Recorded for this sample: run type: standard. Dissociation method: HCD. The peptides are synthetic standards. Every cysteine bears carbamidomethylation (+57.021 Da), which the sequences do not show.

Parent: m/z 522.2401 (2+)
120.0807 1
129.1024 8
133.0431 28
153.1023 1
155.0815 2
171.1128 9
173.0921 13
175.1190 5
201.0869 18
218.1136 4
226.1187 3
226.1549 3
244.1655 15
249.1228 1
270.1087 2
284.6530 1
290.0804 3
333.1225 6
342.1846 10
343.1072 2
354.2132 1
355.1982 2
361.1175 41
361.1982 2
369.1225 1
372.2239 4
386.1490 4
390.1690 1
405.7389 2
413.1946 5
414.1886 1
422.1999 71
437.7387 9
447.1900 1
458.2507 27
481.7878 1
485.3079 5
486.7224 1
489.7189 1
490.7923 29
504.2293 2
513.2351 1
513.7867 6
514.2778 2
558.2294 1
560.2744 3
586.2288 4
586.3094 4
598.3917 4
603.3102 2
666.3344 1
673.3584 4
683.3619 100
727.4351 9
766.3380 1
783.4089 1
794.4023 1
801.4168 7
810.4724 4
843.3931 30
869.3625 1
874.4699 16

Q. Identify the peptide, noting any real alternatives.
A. AECPQPWR
Estimated confidence: confident
Other possibilities: none

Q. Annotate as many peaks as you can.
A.
- y1, 175.1190
- y2, 361.1982
- y3, 458.2507
- y4, 586.3094
- y5, 683.3619
- y5++, 342.1846
- y6, 843.3931
- y6++, 422.1999
- y7++, 486.7224
- b2, 201.0869
- b3, 361.1175
- b5, 586.2288
- b7, 869.3625
- y5-NH3, 666.3344
- b3-H2O, 343.1072
- a2, 173.0921
- a3, 333.1225
- p-H2O++, 513.2351
- int. PQ, 226.1187
- int. EC, 290.0804
- int. CPQ, 386.1490
- C(cam) immonium, 133.0431

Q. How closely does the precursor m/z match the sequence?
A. theoretical_mz=522.2400; error=+0.2 ppm.

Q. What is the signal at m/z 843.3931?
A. Ion y6 is the peak at m/z 843.3931: the last 6 residues (CPQPWR), charge 1+.

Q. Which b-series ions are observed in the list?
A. b2, b3, b5 and b7.